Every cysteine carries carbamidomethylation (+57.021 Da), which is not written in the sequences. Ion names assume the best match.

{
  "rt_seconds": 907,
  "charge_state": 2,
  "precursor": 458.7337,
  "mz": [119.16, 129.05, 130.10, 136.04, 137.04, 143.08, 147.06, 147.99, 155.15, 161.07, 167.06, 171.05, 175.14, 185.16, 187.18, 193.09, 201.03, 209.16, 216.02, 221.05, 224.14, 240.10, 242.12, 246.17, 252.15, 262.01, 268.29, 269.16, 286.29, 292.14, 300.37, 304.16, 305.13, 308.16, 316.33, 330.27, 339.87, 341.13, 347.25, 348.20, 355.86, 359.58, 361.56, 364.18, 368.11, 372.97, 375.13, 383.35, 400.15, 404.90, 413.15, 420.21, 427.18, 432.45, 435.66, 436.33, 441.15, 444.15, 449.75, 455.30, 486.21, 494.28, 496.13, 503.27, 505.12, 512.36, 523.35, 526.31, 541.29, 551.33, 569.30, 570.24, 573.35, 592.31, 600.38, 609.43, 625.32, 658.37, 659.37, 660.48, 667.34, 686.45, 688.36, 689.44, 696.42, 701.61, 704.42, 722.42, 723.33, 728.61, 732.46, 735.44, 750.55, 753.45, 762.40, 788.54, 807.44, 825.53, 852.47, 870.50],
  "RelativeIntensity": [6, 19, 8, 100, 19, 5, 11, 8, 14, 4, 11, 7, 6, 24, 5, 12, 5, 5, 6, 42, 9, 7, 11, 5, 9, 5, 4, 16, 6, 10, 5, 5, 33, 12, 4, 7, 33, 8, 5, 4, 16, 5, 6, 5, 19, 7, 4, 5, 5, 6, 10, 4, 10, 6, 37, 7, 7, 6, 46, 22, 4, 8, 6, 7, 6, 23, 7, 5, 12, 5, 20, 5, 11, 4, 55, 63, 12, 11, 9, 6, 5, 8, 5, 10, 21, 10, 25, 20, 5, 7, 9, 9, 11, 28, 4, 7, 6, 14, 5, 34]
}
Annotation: 609.43 -> y6, 449.75 -> precursor-H2O²⁺, 221.05 -> b2, 339.87 -> y7-H2O²⁺, 305.13 -> y6²⁺, 753.45 -> y8, 512.36 -> y5, 455.30 -> y4, 696.42 -> y7, 155.15 -> y1, 193.09 -> a2, 308.16 -> b3, 242.12 -> y2, 658.37 -> b7-NH3, 224.14 -> y2-H2O, 735.44 -> y8-H2O, 494.28 -> y5-H2O, 444.15 -> b5-H2O, 592.31 -> y6-NH3, 762.40 -> b8
Assignment: YGSPGNVSK[Label:13C(6)15N(2)] - very high, 99%
Modifications: a heavy SILAC label on K9
Calculated mass: 915.4541 Da
Matched intensity: 32%
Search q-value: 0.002
Protein: Importin-7 (IPO7, O95373)
Location: 275-283
Observed mass: 915.453 Da

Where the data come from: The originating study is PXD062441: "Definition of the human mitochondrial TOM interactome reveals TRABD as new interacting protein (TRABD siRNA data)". Sample source (organism): Homo sapiens. Experimental condition: strain: HEK293 Flp-In T-REx; material: whole cell lysate; medium: SILAC DMEM high glucose with 10% dialyzed FBS; time: 72 h after siRNA transfection; silac mix: TRABD siRNA versus non-targeting siRNA. Peptides were produced with trypsin as the protease. Instrument and fragmentation method: Orbitrap Ascend, HCD. Fragment m/z values are accurate only to about 0.5.